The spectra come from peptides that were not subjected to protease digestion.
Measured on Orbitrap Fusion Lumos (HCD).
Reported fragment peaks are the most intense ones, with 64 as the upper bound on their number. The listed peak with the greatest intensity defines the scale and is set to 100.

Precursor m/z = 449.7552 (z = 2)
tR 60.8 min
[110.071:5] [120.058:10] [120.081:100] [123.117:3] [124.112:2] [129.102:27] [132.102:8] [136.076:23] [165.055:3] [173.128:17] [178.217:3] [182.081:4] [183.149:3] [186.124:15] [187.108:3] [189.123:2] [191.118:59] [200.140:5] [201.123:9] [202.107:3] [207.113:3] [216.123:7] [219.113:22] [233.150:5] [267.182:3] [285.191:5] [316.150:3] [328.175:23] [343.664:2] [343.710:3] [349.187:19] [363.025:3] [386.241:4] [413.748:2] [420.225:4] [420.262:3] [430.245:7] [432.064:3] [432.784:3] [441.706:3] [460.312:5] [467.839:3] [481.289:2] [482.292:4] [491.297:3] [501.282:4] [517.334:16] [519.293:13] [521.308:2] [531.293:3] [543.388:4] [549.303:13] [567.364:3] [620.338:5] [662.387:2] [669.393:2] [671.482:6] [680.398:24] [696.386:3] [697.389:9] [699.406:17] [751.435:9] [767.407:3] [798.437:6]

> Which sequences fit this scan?
1. FAYGKVTL | 0.99

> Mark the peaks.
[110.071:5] [?] [120.058:10] [?] [120.081:100] [imm F] [123.117:3] [?] [124.112:2] [?] [129.102:27] [?] [132.102:8] [y(1)] [136.076:23] [imm Y] [165.055:3] [?] [173.128:17] [internal VT-CO] [178.217:3] [?] [182.081:4] [?] [183.149:3] [?] [186.124:15] [internal GK] [187.108:3] [?] [189.123:2] [?] [191.118:59] [a(2)] [200.140:5] [?] [201.123:9] [internal VT] [202.107:3] [?] [207.113:3] [?] [216.123:7] [?] [219.113:22] [b(2)] [233.150:5] [y(2)] [267.182:3] [?] [285.191:5] [internal GKV] [316.150:3] [?] [328.175:23] [?] [343.664:2] [?] [343.710:3] [?] [349.187:19] [internal YGK] [363.025:3] [?] [386.241:4] [internal GKVT] [413.748:2] [?] [420.225:4] [internal AYGK] [420.262:3] [?] [430.245:7] [?] [432.064:3] [?] [432.784:3] [?] [441.706:3] [?] [460.312:5] [y(4)] [467.839:3] [?] [481.289:2] [?] [482.292:4] [?] [491.297:3] [?] [501.282:4] [?] [517.334:16] [y(5)] [519.293:13] [?] [521.308:2] [?] [531.293:3] [?] [543.388:4] [?] [549.303:13] [?] [567.364:3] [?] [620.338:5] [?] [662.387:2] [y(6)-H2O] [669.393:2] [?] [671.482:6] [?] [680.398:24] [y(6)] [696.386:3] [?] [697.389:9] [?] [699.406:17] [?] [751.435:9] [y(7)] [767.407:3] [b(7)] [798.437:6] [?]

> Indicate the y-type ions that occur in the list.
y1, y2, y4, y5, y6 and y7.